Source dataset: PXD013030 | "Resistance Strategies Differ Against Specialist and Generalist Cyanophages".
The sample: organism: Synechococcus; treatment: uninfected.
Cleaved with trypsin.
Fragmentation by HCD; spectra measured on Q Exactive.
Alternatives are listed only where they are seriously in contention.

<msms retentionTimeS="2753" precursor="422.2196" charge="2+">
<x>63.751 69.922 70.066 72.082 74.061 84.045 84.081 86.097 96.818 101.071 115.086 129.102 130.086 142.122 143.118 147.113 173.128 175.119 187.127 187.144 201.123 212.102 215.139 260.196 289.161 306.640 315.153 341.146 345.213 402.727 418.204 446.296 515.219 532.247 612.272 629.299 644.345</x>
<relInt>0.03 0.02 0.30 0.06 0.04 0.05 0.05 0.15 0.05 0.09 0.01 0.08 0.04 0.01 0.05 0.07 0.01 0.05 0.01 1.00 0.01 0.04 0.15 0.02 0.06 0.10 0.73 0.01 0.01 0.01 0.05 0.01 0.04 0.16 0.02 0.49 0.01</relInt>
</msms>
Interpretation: TLPNENR
Match confidence: near certain
Close rivals: none found
PTMs: none; Formula: C34H58N12O13; Monoisotopic mass: 842.4246 Da; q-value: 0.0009; Residues the ladder does not order: T1-L2
Peak assignments:
- 70.07: immonium P
- 74.06: a1
- 84.05: immonium E-H2O
- 86.10: immonium L/I
- 175.12: y1
- 187.14: a2
- 212.10: int. PN
- 215.14: b2
- 289.16: y2
- 306.64: y5-NH3^2
- 315.15: y5^2
- 341.15: int. PNE
- 418.20: y3
- 515.22: y4-NH3
- 532.25: y4
- 612.27: y5-NH3
- 629.30: y5